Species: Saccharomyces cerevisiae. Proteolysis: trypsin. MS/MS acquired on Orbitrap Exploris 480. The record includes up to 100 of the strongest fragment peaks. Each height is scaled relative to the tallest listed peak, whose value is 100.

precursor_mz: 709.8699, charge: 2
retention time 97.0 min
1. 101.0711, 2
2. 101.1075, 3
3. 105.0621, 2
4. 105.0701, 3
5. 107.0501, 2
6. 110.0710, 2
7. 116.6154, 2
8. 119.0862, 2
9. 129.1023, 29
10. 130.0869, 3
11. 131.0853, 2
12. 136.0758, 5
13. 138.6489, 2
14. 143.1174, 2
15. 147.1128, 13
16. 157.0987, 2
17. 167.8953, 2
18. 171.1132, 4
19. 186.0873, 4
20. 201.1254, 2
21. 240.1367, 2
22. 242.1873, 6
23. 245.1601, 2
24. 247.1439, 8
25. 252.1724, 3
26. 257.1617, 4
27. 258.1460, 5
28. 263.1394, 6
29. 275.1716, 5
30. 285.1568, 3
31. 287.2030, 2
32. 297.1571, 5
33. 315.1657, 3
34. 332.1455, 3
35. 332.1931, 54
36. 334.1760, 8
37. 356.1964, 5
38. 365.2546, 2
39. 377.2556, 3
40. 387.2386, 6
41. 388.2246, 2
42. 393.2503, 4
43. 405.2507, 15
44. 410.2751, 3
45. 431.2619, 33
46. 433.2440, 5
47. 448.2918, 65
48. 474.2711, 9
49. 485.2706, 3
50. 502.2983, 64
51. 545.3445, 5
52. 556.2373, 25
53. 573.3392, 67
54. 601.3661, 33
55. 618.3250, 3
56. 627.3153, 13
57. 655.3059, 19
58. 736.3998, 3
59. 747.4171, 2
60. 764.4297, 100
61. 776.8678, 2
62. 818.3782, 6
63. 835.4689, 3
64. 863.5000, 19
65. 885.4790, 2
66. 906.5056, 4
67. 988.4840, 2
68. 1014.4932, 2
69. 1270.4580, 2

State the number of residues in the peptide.
Number of residues: 12.

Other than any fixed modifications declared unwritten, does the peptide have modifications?
Yep: trioxidation on C4.

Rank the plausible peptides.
{"KLYC[+47.9847]VYVAVGQK": "90%"}

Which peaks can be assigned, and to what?
147.1128: y1 +K, 275.1716: y2 +Q, 332.1931: y3 +G, 431.2619: y4 +V, 502.2983: y5 +A, 601.3661: y6 +V, 764.4297: y7 +Y, 863.5000: y8 +V, 1014.4932: y9 +C[+47.9847], 242.1873: b2 +KL, 405.2507: b3 +Y, 655.3059: b5 +C[+47.9847]V, 818.3782: b6 +Y, 988.4840: b8 +VA, 129.1023: y1-H2O, 130.0869: y1-NH3, 257.1617: y2-H2O, 258.1460: y2-NH3, 315.1657: y3-NH3, 485.2706: y5-NH3, 387.2386: b3-H2O, 388.2246: b3-NH3, 101.1075: a1, 377.2556: a3, 627.3153: a5, 143.1174: int(VA-CO), 157.0987: int(VG), 171.1132: int(VA), 186.0873: int(GQ), 263.1394: int(VY), 285.1568: int(VGQ), 334.1760: int(YVA), 433.2440: int(VYVA), 101.0711: immonium Q, 136.0758: immonium Y

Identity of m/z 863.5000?
The peak at m/z 863.5000 is y8: the last 8 residues (VYVAVGQK), charge 1+.

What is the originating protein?
ATP synthase subunit alpha, mitochondrial (ATP1, P07251), residues 235 to 246.

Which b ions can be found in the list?
b2, b3, b5, b6 and b8.

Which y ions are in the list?
y1, y2, y3, y4, y5, y6, y7, y8 and y9.